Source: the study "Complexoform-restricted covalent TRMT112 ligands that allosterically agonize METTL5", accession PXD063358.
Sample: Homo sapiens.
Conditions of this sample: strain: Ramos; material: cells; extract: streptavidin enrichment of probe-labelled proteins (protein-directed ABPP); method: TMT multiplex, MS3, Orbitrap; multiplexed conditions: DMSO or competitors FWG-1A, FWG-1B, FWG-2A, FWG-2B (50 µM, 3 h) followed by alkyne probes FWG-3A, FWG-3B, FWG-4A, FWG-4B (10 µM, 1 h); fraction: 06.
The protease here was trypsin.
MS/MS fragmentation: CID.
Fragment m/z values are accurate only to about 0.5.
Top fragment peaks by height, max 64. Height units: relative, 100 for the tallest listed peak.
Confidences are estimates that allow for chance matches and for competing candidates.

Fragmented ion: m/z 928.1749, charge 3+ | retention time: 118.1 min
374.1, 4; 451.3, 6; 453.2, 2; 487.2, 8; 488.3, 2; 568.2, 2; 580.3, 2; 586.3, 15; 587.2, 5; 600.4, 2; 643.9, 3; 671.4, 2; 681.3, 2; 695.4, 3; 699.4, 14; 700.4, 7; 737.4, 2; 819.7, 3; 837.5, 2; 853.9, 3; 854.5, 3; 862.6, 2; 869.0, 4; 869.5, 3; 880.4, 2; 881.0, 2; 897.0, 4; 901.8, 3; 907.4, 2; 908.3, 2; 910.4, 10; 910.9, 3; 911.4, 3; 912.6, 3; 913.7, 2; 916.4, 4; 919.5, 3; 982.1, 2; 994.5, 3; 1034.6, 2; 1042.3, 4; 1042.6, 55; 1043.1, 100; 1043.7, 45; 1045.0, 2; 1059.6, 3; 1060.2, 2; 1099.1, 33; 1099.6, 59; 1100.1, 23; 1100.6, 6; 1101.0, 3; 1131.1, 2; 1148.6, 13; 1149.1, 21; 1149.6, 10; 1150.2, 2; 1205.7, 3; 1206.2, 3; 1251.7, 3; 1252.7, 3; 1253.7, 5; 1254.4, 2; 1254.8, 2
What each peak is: b3 at 374.1, y1 at 451.3, b4 at 487.2, b4 M+1 at 488.3, b5-H2O at 568.2, b5 at 586.3, b5 M+1 at 587.2, b6 at 699.4, b6 M+1 at 700.4, y16++ at 1043.1, y17++ at 1099.6, y18++ at 1149.1
Best hit: DEELVLPINSSLSVTLHQDQLK[+304.2071], probability 0.90
Modified residues: a TMTpro tag on K22; Calculated mass: 2781.5085 Da; Mass error: -2.0 ppm; Bond coverage: 5 of 21; Precursor neutral mass: 2781.503 Da; Order not fixed by the main ion series: D1-E3, P7-L21